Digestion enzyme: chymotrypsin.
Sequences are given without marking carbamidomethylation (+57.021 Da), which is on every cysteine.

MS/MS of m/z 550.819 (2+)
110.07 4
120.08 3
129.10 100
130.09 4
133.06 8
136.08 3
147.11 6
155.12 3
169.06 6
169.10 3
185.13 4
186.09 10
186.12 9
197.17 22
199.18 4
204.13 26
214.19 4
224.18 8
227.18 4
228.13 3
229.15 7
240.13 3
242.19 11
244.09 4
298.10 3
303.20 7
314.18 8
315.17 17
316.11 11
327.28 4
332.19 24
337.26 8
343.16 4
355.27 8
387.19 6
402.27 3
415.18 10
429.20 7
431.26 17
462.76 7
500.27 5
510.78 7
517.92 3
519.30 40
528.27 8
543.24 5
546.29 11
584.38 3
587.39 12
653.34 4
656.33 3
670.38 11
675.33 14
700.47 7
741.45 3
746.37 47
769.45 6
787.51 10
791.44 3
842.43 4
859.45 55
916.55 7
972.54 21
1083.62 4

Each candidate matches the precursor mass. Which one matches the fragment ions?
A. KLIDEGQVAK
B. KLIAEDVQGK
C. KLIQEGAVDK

The peptide is KLIAEDVQGK (B). The matched b and y ions number 6 for A, 13 for B and 6 for C.

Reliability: 99%
Assigned peaks: y1 (147.11), y2 (204.13), y3 (332.19), y4 (431.26), y5 (546.29), y6 (675.33), y7 (746.37), y8 (859.45), y9 (972.54), b2 (242.19), b3 (355.27), b6 (670.38), b7 (769.45), y1-H2O (129.10), y1-NH3 (130.09), y2-H2O (186.12), y3-H2O (314.18), y3-NH3 (315.17), y8-NH3 (842.43), b2-H2O (224.18), b3-H2O (337.26), a2 (214.19), a3 (327.28), a7 (741.45), internal IA (185.13), internal QG (186.09), internal LI-CO (199.18), internal LI (227.18), internal VQ (228.13), internal AED-H2O (298.10), internal AED (316.11), internal DVQ (343.16), internal AEDV (415.18), internal IAED (429.20)